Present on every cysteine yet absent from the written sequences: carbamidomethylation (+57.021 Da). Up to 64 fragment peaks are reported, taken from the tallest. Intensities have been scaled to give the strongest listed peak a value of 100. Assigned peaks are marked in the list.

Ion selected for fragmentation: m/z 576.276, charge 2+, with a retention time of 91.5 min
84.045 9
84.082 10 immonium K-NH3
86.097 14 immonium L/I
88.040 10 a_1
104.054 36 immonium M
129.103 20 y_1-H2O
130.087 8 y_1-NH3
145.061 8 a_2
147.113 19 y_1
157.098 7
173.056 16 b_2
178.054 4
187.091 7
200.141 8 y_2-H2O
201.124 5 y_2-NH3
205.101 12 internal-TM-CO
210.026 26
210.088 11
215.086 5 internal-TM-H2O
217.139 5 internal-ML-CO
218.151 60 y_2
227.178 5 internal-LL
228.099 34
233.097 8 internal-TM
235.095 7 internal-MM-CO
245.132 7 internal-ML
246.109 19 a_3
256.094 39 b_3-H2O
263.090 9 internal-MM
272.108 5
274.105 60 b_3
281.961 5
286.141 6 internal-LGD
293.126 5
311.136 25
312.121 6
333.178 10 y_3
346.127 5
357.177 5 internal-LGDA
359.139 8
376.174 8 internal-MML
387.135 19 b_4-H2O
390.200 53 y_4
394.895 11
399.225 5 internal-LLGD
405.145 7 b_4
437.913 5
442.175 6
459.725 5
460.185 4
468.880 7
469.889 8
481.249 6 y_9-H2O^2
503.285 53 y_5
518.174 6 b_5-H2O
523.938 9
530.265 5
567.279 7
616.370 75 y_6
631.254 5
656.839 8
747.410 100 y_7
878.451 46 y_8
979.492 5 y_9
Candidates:
- DGTMMLLGDAK - very strong, 99%
Molecular formula: C47H82N12O17S2; Calculated monoisotopic mass: 1150.5362 Da; Backbone bonds with an ion: 9 of 10; Measured neutral mass: 1150.537 Da

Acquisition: Digestion was done with trypsin. The instrument in this experiment was Q Exactive.